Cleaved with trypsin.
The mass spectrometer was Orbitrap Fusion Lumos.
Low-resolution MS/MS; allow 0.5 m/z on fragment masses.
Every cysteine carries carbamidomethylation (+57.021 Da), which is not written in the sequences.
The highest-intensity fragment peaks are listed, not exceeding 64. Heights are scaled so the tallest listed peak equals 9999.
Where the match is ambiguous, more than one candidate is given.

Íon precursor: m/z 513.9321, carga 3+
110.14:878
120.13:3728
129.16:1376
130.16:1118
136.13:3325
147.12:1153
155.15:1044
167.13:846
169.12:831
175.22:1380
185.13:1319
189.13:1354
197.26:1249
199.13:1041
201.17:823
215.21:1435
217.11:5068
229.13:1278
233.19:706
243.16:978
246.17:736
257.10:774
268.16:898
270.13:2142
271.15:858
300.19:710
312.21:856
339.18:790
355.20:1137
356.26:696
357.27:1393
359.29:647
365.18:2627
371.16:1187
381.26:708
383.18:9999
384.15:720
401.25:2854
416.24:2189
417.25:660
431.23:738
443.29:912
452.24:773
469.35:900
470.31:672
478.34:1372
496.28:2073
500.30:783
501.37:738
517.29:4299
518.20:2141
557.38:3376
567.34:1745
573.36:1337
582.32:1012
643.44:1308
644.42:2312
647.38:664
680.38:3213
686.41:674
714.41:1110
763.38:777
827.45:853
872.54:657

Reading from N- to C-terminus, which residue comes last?
R, arginine.

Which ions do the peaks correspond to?
ion	m/z
immonium F	120.13
immonium Y	136.13
y1	175.22
a2	215.21
y2-NH3	229.13
b2	243.16
y2	246.17
b7++	357.27
y3	359.29
b4-H2O	381.26
y4	416.24
y4 M+1	417.25
b5-H2O	452.24
y5-NH3	500.30
y5	517.29
b11-H2O++ or b6-NH3	582.32
y6	680.38
y7	827.45

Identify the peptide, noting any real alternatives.
#1 ELVGAENFYTGIAR (confidence 0.99)